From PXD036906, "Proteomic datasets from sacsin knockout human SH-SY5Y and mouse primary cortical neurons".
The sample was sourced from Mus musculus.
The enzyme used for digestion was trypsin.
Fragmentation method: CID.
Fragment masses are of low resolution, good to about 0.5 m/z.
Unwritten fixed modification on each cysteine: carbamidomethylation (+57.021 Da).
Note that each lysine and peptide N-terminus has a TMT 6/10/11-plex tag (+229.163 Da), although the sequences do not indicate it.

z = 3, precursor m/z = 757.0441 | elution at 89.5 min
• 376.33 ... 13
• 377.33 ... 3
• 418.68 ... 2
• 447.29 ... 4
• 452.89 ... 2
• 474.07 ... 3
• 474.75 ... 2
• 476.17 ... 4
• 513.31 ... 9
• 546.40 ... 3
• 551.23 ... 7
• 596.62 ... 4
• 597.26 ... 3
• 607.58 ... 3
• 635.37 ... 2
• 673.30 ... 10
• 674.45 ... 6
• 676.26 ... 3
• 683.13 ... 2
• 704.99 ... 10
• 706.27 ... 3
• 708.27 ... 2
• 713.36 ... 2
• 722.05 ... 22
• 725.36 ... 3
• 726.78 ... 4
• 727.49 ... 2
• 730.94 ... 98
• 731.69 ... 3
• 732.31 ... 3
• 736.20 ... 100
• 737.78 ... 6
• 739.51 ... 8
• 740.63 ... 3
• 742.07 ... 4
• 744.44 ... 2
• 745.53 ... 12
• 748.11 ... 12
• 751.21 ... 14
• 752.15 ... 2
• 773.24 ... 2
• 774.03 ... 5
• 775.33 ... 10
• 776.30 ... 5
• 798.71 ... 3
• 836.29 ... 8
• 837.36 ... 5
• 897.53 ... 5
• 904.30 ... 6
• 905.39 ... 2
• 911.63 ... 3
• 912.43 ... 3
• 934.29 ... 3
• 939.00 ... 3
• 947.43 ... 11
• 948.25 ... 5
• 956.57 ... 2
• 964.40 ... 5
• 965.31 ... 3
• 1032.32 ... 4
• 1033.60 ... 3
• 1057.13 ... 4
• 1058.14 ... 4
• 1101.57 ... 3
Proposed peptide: MDSLVEQCIQYCHK - very strong
Modified residues: only the fixed ones; Intensity explained: 26%; From protein: SANT and BTB domain regulator of class switch recombination (Sanbr, Q68FF0); Taxon: Mus musculus; Observed mass: 2268.110 Da; Residues whose order the peaks leave open: M1-D2, S3-L4, C8-I9
Identified fragments:
ion	m/z
y1	376.33
y1 13C	377.33
b2	476.17
y2	513.31
y3	673.30
y3 13C	674.45
b4	676.26
y9^2+	748.11
precursor-H2O^3+	751.21
b5	775.33
b5 13C	776.30
y4	836.29
y4 13C	837.36
b6	904.30
b6 13C	905.39
b13^2+ or y5-NH3	947.43
y5	964.40
y5 13C	965.31
b7	1032.32